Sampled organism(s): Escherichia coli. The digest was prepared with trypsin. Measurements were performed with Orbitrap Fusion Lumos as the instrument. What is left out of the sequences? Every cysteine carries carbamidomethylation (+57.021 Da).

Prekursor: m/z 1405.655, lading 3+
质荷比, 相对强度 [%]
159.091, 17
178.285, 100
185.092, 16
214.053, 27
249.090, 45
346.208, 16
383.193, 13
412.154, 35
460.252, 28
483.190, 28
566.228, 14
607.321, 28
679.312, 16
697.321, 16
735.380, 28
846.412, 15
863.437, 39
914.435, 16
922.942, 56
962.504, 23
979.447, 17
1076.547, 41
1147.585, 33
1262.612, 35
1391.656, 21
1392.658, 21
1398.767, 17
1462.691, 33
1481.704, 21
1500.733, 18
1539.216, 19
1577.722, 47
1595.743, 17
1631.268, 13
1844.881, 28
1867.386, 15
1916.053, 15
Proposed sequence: TM(ox)YATLEEAIDAAREEFLADNPGIDAEDANVQQFNAQK 90%
Calculated monoisotopic mass: 4213.9386 Da | Precursor neutral mass: 4213.943 Da
Fragment ions: 346.208 (y(3)), 460.252 (y(4)), 607.321 (y(5)), 735.380 (y(6)), 863.437 (y(7)), 962.504 (y(8)), 1076.547 (y(9)), 1147.585 (y(10)), 1262.612 (y(11)), 1391.656 (y(12)), 1462.691 (y(13)), 1577.722 (y(14)), 1844.881 (y(17)), 922.942 (y(17)(2+)), 249.090 (b(2)), 412.154 (b(3)), 483.190 (b(4)), 697.321 (b(6)), 979.447 (b(17)(2+)), 846.412 (y(7)-NH3), 914.435 (y(17)-NH3(2+)), 185.092 (b(2)-CH4SO), 566.228 (b(5)-H2O), 679.312 (b(6)-H2O), 383.193 (internal PGID), 1392.658 (y(12) M+1)